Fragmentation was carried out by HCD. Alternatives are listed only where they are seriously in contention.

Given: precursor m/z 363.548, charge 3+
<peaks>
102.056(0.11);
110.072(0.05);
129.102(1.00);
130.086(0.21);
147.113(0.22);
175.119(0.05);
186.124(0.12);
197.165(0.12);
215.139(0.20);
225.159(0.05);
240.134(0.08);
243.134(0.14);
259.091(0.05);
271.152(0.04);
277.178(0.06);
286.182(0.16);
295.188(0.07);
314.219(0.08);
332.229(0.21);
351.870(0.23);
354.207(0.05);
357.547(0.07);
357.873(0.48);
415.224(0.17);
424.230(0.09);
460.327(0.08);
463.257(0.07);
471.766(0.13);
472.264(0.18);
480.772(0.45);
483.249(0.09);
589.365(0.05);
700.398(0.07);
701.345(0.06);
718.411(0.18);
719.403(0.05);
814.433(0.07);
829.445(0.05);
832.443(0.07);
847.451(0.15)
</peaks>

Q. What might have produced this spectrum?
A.
1. KLEEEKGKK (prob. 0.99)

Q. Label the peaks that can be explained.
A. y_1 (147.113) | y_3 (332.229) | y_4 (460.327) | y_5 (589.365) | y_5^2 (295.188) | y_6 (718.411) | y_7 (847.451) | y_7^2 (424.230) | y_8^2 (480.772) | b_7 (814.433) | b_8^2 (471.766) | y_1-18 (129.102) | y_1-17 (130.086) | y_3-18 (314.219) | y_5-18^2 (286.182) | y_6-18 (700.398) | y_7-18 (829.445) | y_7-18^2 (415.224) | y_8-17^2 (472.264) | b_2-17 (225.159) | b_3-17 (354.207) | b_4-17 (483.249) | b_8-17^2 (463.257) | prec-18^3 (357.547) | prec-17^3 (357.873) | int KG (186.124) | int LE-28 (215.139) | int LE (243.134) | int EE (259.091) | imm. E (102.056)

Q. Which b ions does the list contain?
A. b7 and b8.

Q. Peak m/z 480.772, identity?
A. Identity of m/z 480.772: y_8^2 - the last 8 residues (LEEEKGKK), charge 2+.

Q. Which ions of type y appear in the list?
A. y1, y3, y4, y5, y6, y7 and y8.